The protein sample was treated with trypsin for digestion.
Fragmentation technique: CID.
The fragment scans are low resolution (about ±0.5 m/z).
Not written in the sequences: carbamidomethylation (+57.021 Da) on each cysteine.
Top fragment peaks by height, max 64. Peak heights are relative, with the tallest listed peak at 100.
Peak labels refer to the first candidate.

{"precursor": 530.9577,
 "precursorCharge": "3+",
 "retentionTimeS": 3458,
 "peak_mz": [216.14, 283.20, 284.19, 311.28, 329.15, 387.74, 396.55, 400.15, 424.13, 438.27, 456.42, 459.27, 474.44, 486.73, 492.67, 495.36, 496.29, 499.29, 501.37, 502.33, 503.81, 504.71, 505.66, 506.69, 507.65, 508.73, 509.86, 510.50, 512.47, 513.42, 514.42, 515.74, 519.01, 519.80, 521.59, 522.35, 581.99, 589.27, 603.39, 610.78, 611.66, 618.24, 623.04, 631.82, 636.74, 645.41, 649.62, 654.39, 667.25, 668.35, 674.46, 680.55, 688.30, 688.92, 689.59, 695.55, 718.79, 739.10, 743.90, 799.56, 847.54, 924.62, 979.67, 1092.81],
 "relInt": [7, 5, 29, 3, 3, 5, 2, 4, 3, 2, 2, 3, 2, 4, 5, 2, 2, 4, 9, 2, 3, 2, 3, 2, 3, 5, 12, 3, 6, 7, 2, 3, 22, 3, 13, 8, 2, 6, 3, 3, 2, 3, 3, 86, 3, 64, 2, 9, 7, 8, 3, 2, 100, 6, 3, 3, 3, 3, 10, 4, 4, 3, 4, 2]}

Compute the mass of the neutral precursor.
1589.851 Da, obtained as 3 × (m/z − 1.00728).

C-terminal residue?
Arginine, R.

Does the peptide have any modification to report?
Yes, report a heavy SILAC label on K10 and a heavy SILAC label on R14.

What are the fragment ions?
284.19 -> y2 +VR[Label:13C(6)15N(4)], 513.42 -> y4 +ND, 438.27 -> y7 2+ +IIK[Label:13C(6)15N(2)], 603.39 -> y10 2+ +NTD, 631.82 -> y11 2+ +G, 688.30 -> y12 2+ +L, 739.10 -> y13 2+ +T, 216.14 -> b2 +NT, 329.15 -> b3 +L, 654.39 -> b12 2+, 645.41 -> b12-H2O 2+, 514.42 -> y4 isotope

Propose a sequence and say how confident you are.
NTLGNTDIIK[Label:13C(6)15N(2)]NDVR[Label:13C(6)15N(4)]
Match probability: 99%
Competing matches: -

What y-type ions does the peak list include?
y2, y4, y7, y10, y11, y12 and y13.